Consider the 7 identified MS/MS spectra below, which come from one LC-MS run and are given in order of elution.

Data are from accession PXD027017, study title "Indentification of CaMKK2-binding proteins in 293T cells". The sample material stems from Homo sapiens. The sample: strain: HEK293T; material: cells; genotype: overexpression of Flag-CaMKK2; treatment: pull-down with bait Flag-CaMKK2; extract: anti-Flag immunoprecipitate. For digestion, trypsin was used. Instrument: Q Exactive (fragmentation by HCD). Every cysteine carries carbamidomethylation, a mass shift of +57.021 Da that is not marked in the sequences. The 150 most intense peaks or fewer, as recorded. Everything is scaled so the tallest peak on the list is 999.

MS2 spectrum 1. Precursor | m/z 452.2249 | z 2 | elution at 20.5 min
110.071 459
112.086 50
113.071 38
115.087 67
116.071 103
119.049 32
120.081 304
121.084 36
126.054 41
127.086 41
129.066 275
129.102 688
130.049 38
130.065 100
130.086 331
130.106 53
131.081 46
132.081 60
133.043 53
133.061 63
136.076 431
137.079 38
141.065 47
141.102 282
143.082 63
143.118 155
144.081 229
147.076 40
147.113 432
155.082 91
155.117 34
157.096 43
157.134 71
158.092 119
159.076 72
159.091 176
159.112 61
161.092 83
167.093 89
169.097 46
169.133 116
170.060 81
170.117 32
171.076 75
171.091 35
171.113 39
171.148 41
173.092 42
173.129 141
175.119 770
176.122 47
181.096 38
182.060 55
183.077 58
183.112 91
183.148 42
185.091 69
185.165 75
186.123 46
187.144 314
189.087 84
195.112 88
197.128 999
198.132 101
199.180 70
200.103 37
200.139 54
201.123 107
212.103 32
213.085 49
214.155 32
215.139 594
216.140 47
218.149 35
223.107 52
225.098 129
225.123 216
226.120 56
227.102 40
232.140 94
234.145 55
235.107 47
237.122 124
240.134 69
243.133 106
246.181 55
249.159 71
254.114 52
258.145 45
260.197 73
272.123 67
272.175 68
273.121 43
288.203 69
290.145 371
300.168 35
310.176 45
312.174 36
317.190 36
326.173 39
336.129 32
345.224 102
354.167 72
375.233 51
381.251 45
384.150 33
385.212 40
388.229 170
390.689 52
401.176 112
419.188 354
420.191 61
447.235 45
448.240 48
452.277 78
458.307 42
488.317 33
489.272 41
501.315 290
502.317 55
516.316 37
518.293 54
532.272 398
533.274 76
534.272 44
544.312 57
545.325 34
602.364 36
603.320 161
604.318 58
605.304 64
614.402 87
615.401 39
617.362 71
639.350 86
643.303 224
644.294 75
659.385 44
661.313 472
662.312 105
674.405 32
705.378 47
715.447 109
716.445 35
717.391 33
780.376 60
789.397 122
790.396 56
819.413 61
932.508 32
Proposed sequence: ELELEDR
Estimated confidence: 0.95
Not ruled out: none in contention
PTMs: none
What each peak is:
112.09 Imm-R-NH3
158.09 y1-NH3
175.12 y1
176.12 y1 isotope
215.14 a2
216.14 a2 isotope
225.12 b2-H2O
243.13 b2
273.12 y2-NH3
290.15 y2
354.17 b3-H2O
401.18 y3-H2O
419.19 y3
420.19 y3 isotope
532.27 y4
533.27 y4 isotope
643.30 y5-H2O
644.29 y5-NH3
661.31 y5
662.31 y5 isotope

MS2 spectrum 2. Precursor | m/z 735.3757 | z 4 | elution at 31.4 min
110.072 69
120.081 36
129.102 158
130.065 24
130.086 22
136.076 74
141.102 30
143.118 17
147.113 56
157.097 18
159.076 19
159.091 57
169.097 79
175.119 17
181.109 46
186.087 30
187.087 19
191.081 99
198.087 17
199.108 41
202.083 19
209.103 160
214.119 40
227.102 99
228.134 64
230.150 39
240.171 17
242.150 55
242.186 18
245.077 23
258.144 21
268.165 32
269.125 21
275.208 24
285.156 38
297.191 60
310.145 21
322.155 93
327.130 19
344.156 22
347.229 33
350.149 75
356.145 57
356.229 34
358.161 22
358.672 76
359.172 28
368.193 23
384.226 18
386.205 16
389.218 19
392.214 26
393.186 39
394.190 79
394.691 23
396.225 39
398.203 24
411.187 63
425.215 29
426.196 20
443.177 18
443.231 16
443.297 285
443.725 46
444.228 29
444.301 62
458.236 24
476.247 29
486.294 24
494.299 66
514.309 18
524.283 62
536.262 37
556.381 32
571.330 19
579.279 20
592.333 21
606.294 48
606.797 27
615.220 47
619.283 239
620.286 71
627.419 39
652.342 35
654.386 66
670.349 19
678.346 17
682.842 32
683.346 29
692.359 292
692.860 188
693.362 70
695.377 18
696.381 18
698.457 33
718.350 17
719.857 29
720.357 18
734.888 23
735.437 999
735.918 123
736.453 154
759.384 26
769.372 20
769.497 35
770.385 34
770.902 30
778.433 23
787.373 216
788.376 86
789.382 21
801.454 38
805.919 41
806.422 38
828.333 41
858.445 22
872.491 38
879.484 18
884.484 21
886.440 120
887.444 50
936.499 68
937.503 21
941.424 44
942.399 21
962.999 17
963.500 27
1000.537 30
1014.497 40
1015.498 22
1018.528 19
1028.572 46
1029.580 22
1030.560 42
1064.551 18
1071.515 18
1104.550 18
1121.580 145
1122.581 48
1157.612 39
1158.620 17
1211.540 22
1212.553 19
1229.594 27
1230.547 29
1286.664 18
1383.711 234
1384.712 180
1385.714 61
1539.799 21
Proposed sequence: HAPSPEPAVQGTGVAGVPEESGDAAAIPAKK
Estimated confidence: 0.99
Not ruled out: none in contention
PTMs: none
What each peak is:
110.07 Imm-H
129.10 y1-H2O
130.09 y1-NH3
141.10 internal AP-CO
147.11 y1
157.10 internal GV
159.08 internal GT
169.10 internal AP
181.11 a2
186.09 internal QG
199.11 internal PE-CO
209.10 b2
214.12 internal AAA
227.10 internal PE
228.13 internal VQ
258.14 internal TGV
268.17 internal PAV
275.21 y2
285.16 internal VQG
297.19 internal PAK
310.15 b6^2
344.16 internal QGTG
356.15 internal PEE
358.67 b7^2
359.17 b7^2 isotope
386.21 internal VQGT
393.19 b4
394.19 b8^2
394.69 b8^2 isotope
396.23 internal PAVQ
411.19 internal PSPE
443.18 internal PEES
443.30 y4
443.73 b9^2
444.23 b9^2 isotope
444.30 y4 isotope
536.26 b11^2
556.38 y5
579.28 internal PSPEPA
606.29 b13-H2O^2
606.80 b13-H2O^2 isotope
619.28 b6
620.29 b6 isotope
627.42 y6
692.36 y14^2
692.86 y14^2 isotope
693.36 y14^2 2nd isotope
698.46 y7
719.86 b16-H2O^2
720.36 b16-H2O^2 isotope
769.50 y8
787.37 b8
788.38 b8 isotope
789.38 b8 2nd isotope
805.92 y17^2
806.42 y17^2 isotope
858.45 a9
886.44 b9
887.44 b9 isotope
963.00 y21^2
963.50 y21^2 isotope
1014.50 b10
1015.50 b10 isotope
1028.57 y11
1029.58 y11 isotope
1071.52 b11
1157.61 y12
1158.62 y12 isotope
1229.59 b13
1286.66 y13
1383.71 y14
1384.71 y14 isotope
1385.71 y14 2nd isotope
1539.80 y16

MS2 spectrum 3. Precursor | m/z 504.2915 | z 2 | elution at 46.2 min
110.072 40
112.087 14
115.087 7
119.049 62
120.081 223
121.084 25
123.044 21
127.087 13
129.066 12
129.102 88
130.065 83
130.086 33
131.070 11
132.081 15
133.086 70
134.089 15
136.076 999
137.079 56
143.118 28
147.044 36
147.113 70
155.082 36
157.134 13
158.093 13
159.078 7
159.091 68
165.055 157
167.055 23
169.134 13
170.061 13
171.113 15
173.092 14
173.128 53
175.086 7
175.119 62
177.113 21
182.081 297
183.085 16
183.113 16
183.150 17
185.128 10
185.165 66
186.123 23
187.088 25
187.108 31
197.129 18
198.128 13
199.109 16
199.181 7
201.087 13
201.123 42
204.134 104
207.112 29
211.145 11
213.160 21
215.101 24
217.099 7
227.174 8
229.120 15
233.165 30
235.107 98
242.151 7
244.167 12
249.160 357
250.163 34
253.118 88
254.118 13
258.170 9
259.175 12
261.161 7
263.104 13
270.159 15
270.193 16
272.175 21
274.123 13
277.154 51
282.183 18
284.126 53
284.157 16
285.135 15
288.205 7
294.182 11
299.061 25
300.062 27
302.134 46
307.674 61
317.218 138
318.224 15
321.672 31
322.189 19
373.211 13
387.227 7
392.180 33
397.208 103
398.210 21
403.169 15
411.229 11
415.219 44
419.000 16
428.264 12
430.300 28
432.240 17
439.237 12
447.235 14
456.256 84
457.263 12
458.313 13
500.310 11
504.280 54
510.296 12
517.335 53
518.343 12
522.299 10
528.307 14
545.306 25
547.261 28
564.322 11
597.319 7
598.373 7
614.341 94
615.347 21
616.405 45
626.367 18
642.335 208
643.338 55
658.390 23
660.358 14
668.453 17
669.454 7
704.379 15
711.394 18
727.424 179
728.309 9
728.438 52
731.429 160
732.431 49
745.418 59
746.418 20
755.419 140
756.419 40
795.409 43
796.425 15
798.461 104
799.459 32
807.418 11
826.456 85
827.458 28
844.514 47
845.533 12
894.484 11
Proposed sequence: YLDVSILGK
Estimated confidence: 0.99
Not ruled out: none in contention
PTMs: none
What each peak is:
129.10 y1-H2O
130.09 y1-NH3
136.08 Imm-Y
137.08 Imm-Y isotope
147.11 y1
186.12 y2-H2O
187.11 y2-NH3
204.13 y2
249.16 a2
250.16 a2 isotope
277.15 b2
284.13 internal DVS-H2O
302.13 internal DVS
317.22 y3
318.22 y3 isotope
392.18 b3
415.22 internal LDVS
430.30 y4
500.31 y5-NH3
517.34 y5
518.34 y5 isotope
616.41 y6
731.43 y7
732.43 y7 isotope
844.51 y8

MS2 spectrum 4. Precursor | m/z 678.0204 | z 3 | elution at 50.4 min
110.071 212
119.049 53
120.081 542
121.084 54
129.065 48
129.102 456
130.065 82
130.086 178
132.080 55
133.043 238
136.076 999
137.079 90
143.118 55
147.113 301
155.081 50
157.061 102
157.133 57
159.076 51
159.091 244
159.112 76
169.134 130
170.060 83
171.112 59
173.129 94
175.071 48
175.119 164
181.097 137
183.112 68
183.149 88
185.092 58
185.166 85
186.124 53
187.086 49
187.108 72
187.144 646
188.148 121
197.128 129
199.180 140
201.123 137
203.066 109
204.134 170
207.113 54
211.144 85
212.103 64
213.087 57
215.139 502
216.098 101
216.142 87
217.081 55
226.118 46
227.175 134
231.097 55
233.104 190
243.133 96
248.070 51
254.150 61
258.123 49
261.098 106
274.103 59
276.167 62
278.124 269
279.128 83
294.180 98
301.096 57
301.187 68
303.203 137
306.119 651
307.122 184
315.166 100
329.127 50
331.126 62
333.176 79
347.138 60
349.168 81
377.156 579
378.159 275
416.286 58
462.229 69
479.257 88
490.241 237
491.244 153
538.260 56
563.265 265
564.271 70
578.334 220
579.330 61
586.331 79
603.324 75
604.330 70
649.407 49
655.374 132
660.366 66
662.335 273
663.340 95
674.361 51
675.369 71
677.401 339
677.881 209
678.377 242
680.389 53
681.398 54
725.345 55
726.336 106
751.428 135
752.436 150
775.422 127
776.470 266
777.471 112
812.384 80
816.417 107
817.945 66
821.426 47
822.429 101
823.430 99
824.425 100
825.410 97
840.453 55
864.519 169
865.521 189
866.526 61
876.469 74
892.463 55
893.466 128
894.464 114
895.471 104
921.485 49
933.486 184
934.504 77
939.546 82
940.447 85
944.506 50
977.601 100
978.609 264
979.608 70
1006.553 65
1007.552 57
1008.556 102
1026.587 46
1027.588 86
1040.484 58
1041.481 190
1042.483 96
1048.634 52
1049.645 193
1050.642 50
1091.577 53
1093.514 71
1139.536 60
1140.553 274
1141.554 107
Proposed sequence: VPPNGLVVYCGTIVTEEGK
Estimated confidence: 0.99
Not ruled out: none in contention
PTMs: only the fixed ones
What each peak is:
129.10 y1-H2O
130.09 y1-NH3
133.04 Imm-C(cam)
136.08 Imm-Y
137.08 Imm-Y isotope
147.11 y1
169.13 a2
186.12 y2-H2O
187.11 y2-NH3
197.13 b2
204.13 y2
276.17 b3-H2O
294.18 b3
315.17 y3-H2O
333.18 y3
462.23 y4
479.26 internal PPNGL
538.26 y10-H2O^2
563.27 y5
564.27 y5 isotope
578.33 b6
660.37 b7-NH3
662.34 y6
663.34 y6 isotope
775.42 y7
776.47 b8
777.47 b8 isotope
876.47 y8
933.49 y9
939.55 b9
1093.51 y10
1139.54 b11-NH3

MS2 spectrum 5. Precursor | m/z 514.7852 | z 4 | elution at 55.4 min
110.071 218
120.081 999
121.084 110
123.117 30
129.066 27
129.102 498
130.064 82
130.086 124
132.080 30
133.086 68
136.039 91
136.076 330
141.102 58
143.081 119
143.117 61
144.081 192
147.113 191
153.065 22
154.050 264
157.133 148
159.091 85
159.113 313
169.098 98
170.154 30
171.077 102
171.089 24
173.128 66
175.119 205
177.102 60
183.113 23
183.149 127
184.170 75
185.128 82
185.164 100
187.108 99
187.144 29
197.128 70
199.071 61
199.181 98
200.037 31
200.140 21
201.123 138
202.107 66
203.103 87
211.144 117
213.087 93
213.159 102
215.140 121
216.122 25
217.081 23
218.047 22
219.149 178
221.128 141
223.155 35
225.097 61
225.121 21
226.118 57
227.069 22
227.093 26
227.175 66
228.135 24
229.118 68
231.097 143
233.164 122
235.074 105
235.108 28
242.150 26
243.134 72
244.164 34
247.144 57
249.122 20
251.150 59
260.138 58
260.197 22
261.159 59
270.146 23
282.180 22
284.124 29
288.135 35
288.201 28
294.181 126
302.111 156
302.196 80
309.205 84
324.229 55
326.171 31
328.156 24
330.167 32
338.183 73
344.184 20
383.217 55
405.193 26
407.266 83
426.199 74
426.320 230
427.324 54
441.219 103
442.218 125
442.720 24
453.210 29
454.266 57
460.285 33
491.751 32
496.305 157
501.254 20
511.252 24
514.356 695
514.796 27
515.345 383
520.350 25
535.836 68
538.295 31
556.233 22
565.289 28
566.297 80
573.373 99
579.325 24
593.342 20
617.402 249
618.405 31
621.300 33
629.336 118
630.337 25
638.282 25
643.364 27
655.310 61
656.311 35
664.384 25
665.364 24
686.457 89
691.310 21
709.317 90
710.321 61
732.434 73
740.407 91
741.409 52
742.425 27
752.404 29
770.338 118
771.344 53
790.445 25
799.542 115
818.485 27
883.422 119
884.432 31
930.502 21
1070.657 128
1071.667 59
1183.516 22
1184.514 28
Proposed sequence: SM[Oxidation]SVDLSHIPLKDPLLFK
Estimated confidence: 0.90
Not ruled out: none in contention
PTMs: oxidation on M2
What each peak is:
110.07 Imm-H
120.08 Imm-F
121.08 Imm-F isotope
129.10 y1-H2O
130.09 y1-NH3
147.11 y1
171.08 b2-CH4SO
235.07 b2
294.18 y2
309.21 y5^2
324.23 internal IPL
326.17 internal DPL
338.18 internal LSH
407.27 y3
453.21 internal DLSH
454.27 internal PLKD
520.35 y4
535.84 y9^2
617.40 y5
618.41 y5 isotope
732.43 y6
818.49 y14^2
1070.66 y9
1071.67 y9 isotope

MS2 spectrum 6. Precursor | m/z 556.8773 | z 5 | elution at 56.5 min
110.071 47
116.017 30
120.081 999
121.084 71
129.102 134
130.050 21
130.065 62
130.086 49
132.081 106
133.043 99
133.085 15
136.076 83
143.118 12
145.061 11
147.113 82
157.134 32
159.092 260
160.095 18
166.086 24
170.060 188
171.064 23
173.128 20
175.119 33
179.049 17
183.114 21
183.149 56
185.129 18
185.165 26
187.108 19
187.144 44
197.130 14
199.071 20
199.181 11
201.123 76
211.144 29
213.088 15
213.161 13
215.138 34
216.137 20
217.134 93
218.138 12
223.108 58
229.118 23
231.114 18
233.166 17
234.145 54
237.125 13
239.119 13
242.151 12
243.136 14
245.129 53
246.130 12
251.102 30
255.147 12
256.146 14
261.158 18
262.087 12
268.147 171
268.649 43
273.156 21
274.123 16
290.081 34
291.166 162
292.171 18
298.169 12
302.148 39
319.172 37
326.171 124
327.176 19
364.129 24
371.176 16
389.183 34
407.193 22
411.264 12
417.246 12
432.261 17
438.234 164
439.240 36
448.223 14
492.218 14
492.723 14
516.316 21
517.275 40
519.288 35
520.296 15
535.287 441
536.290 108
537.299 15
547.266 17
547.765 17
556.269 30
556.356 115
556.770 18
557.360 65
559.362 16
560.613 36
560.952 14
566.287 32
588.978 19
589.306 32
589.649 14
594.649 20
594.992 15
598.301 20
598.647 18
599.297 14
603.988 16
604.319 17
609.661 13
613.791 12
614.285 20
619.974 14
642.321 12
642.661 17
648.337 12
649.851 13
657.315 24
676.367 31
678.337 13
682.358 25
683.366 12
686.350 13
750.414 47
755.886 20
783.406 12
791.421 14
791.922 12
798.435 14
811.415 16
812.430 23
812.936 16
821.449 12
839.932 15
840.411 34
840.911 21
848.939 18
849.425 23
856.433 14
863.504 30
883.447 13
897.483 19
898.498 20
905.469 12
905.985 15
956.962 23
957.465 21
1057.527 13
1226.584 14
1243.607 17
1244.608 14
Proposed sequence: WPDLQSHHELKPLDICEFPFGSK
Estimated confidence: 0.99
Not ruled out: none in contention
PTMs: only the fixed ones
What each peak is:
110.07 Imm-H
120.08 Imm-F
121.08 Imm-F isotope
129.10 y1-H2O
130.09 y1-NH3
133.04 Imm-C(cam)
145.06 internal GS
147.11 y1
159.09 Imm-W
160.10 Imm-W isotope
183.15 internal PL-CO
201.12 internal DL-CO
211.14 internal PL
213.09 internal PD
215.14 internal EL-CO
216.14 y2-H2O
217.13 internal FP-CO
218.14 internal FP-CO isotope
229.12 internal DL
234.15 y2
242.15 internal LQ
243.14 internal EL
245.13 internal FP
246.13 internal FP isotope
256.15 a2
262.09 internal CE-CO
268.15 y5^2
268.65 y5^2 isotope
273.16 y3-H2O
274.12 internal IC
290.08 internal CE
291.17 y3
292.17 y3 isotope
302.15 internal PFG
326.17 internal PDL
327.18 internal PDL isotope
371.18 a3
389.18 internal PFGS
438.23 y4
439.24 y4 isotope
492.72 b8-NH3^2
517.28 y5-H2O
535.29 y5
536.29 y5 isotope
566.29 b14^3
603.99 b15^3
604.32 b15^3 isotope
613.79 b10-NH3^2
657.32 b16^3
682.36 y6
683.37 y6 isotope
686.35 b11^2
791.42 b13^2
791.92 b13^2 isotope
839.93 b14-H2O^2
840.41 b14-NH3^2
840.91 b14-NH3^2 isotope
905.47 b15^2

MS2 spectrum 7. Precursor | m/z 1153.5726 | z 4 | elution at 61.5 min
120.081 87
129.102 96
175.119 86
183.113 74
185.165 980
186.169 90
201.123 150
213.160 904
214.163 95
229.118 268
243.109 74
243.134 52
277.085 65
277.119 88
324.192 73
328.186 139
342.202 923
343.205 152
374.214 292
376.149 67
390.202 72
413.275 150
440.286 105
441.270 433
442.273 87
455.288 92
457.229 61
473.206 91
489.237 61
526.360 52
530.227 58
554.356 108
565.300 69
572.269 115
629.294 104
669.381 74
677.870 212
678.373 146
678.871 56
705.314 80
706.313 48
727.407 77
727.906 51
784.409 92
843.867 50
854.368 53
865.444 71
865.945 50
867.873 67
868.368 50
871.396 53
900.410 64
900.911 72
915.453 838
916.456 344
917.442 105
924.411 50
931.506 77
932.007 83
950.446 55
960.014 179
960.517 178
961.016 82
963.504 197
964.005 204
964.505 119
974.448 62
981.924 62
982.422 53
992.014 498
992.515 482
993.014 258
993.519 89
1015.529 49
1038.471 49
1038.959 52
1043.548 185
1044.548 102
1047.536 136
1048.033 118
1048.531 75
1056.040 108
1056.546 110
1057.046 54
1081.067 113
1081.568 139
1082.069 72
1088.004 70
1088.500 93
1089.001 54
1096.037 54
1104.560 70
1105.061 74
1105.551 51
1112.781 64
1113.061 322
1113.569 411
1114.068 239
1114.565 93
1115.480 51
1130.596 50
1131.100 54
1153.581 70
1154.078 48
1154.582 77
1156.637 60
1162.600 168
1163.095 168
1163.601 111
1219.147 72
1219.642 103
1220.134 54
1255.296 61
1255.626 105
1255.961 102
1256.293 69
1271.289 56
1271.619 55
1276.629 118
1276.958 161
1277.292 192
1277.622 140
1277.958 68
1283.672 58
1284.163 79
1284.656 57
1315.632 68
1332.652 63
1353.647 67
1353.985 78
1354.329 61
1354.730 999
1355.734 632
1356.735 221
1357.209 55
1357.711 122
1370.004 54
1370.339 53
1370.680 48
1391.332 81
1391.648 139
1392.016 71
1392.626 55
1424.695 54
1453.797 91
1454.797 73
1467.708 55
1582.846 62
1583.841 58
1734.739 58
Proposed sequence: LVEVLDDPNEDHLYM[Oxidation]VFELVNQGPVM[Oxidation]EVPTLKPLSEDQAR
Estimated confidence: 0.98
Not ruled out: none in contention
PTMs: oxidation on M15 and oxidation on M26
What each peak is:
120.08 Imm-F
175.12 y1
183.11 internal LS-H2O
185.17 a2
186.17 a2 isotope
201.12 internal LS
213.16 b2
214.16 b2 isotope
229.12 internal VE
243.11 internal NQ
243.13 internal EL
277.09 internal M[Oxidation]E
277.12 internal FE
324.19 b3-H2O
328.19 internal VEV
342.20 b3
343.21 b3 isotope
374.21 y3
390.20 internal FEL
413.28 a4
440.29 internal PTLK
441.27 b4
442.27 b4 isotope
457.23 internal EVLD
473.21 internal PVM[Oxidation]E
489.24 y4
526.36 a5
554.36 b5
669.38 b6
677.87 y12^2
678.37 y12^2 isotope
678.87 y12^2 2nd isotope
705.31 y6
706.31 internal PNEDHL
727.41 y13^2
727.91 y13^2 isotope
784.41 b7
865.44 y15^2
865.95 y15^2 isotope
900.41 b15^2
900.91 b15^2 isotope
915.45 y8
916.46 y8 isotope
931.51 y17-CH4SO^2
932.01 y17-CH4SO^2 isotope
960.01 y18-CH4SO^2
960.52 y18-CH4SO^2 isotope
961.02 y18-CH4SO^2 2nd isotope
963.50 y17^2
964.01 y17^2 isotope
964.51 y17^2 2nd isotope
992.01 y18^2
992.52 y18^2 isotope
993.01 y18^2 2nd isotope
993.52 y18^2 3rd isotope
1043.55 y9
1044.55 y9 isotope
1047.54 y19-NH3^2
1048.03 y19-NH3^2 isotope
1048.53 y19-NH3^2 2nd isotope
1056.04 y19^2
1056.55 y19^2 isotope
1057.05 y19^2 2nd isotope
1081.07 y20-CH4SO^2
1081.57 y20-CH4SO^2 isotope
1082.07 y20-CH4SO^2 2nd isotope
1088.00 b18^2
1088.50 b18^2 isotope
1089.00 b18^2 2nd isotope
1104.56 y20-NH3^2
1105.06 y20-NH3^2 isotope
1113.06 y20^2
1113.57 y20^2 isotope
1114.07 y20^2 2nd isotope
1114.57 y20^2 3rd isotope
1130.60 y21-CH4SO^2
1131.10 y21-CH4SO^2 isotope
1156.64 y10
1162.60 y21^2
1163.10 y21^2 isotope
1163.60 y21^2 2nd isotope
1219.15 y22^2
1219.64 y22^2 isotope
1220.13 y22^2 2nd isotope
1276.63 y33^3
1276.96 y33^3 isotope
1277.29 y33^3 2nd isotope
1277.62 y33^3 3rd isotope
1283.67 y23^2
1284.16 y23^2 isotope
1284.66 y23^2 2nd isotope
1354.73 y12
1355.73 y12 isotope
1356.74 y12 2nd isotope
1357.21 y24^2
1357.71 y24^2 isotope
1453.80 y13
1454.80 y13 isotope
1582.85 y14
1583.84 y14 isotope